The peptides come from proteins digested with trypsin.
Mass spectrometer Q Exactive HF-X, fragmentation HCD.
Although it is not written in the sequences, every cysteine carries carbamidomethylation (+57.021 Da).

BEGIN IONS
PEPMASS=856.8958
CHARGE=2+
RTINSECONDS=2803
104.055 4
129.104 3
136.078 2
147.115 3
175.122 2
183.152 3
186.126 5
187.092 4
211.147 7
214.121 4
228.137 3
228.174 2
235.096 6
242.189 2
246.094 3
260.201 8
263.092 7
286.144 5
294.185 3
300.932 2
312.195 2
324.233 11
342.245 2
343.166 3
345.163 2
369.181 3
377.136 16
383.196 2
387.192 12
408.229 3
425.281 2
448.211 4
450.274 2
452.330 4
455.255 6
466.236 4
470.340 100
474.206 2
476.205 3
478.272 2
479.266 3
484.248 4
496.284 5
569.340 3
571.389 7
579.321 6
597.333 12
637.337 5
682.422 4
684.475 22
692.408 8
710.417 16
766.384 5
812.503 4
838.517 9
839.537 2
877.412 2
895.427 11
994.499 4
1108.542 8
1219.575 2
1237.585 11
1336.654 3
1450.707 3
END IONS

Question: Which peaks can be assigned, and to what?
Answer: imm M = 104.055, y1-18 = 129.104, y1 = 147.115, a2 = 235.096, b2 = 263.092, y2 = 294.185, int NVE = 343.166, int MNV = 345.163, b3 = 377.136, y3 = 408.229, a4 = 448.211, int MNVE = 474.206, b4 = 476.205, y4 = 479.266, y6 = 637.337, y7 = 766.384, y8-18 = 877.412, y8 = 895.427, y9 = 994.499, y10 = 1108.542, y11-18 = 1219.575, y11 = 1237.585, y12 = 1336.654, y13 = 1450.707

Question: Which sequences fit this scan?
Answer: MMNVENVEEGTANFK - 99%

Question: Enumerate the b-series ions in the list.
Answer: b2, b3 and b4.

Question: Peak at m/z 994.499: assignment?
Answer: The ion y9 accounts for m/z 994.499: the last 9 residues (VEEGTANFK), charge 1+.